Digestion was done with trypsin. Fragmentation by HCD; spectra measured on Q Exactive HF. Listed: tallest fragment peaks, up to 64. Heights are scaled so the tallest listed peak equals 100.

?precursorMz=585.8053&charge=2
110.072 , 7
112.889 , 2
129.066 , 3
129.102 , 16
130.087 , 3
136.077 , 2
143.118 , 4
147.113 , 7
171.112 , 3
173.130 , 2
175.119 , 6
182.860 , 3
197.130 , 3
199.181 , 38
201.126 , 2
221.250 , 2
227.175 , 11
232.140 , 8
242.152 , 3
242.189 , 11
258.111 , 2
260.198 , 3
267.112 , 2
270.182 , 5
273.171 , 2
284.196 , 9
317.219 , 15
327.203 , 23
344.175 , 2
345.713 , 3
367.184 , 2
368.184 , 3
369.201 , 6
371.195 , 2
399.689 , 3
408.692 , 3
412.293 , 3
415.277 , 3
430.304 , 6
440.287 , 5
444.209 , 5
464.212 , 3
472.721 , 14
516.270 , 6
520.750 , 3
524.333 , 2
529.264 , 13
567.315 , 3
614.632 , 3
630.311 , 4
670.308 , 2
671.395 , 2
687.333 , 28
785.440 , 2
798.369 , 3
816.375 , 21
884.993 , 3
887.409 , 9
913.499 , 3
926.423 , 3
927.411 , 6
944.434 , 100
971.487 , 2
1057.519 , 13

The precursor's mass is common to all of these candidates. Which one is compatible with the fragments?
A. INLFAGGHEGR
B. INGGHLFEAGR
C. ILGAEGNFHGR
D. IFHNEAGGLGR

Answer: C
Matched b and y ions stand at 4 for A, 4 for B, 17 for C and 4 for D.

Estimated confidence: 0.99
Identified fragments:
| m/z | ion |
|---|---|
| 944.434 | y9 |
| 199.181 | a2 |
| 687.333 | y6 |
| 816.375 | y7 |
| 472.721 | y9^2 |
| 529.264 | y10^2 |
| 1057.519 | y10 |
| 227.175 | b2 |
| 887.409 | y8 |
| 284.196 | b3 |
| 232.140 | y2 |
| 110.072 | H immonium |
| 369.201 | y3 |
| 175.119 | y1 |
| 516.270 | y4 |
| 927.411 | y9-NH3 |
| 444.209 | y8^2 |
| 630.311 | y5 |
| 143.118 | internal LG-CO |
| 129.066 | internal GA |
| 171.112 | internal LG |
| 408.692 | y7^2 |
| 520.750 | y10-NH3^2 |
| 399.689 | y7-H2O^2 |
| 242.152 | internal LGA |
| 464.212 | y9-NH3^2 |
| 798.369 | y7-H2O |
| 926.423 | y9-H2O |
| 258.111 | internal GAE |
| 344.175 | y6^2 |
| 670.308 | y6-NH3 |
| 371.195 | internal LGAE |